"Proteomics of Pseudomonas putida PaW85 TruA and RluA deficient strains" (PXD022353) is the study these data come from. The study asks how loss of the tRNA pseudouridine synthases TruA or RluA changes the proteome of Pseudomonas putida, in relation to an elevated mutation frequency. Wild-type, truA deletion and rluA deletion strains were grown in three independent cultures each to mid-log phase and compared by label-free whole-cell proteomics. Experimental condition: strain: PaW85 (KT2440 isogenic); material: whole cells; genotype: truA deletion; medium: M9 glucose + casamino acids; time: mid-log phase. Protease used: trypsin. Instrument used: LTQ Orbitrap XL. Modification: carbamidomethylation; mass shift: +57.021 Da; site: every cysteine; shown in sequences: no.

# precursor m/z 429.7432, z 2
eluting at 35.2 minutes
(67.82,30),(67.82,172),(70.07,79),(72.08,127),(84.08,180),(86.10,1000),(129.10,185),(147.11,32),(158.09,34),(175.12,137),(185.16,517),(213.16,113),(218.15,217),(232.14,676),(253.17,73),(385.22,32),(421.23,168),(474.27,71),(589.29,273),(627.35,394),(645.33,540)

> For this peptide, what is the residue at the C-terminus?
R, that is, arginine.

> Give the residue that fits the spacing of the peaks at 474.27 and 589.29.
The gap amounts to 115.02; the matching residue is aspartate (D) at residue mass 115.03.

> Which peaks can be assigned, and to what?
175.12 [y1 +R], 232.14 [y2 +G], 474.27 [y4 +IE], 589.29 [y5 +D], 385.22 [b3 +IRD], 627.35 [b5 +IE], 158.09 [y1-NH3], 253.17 [b2-NH3], 421.23 [parent-NH3^2], 86.10 [immonium L/I]

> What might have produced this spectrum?
IRDIEGR
Probability: 0.95
Runners-up: nothing close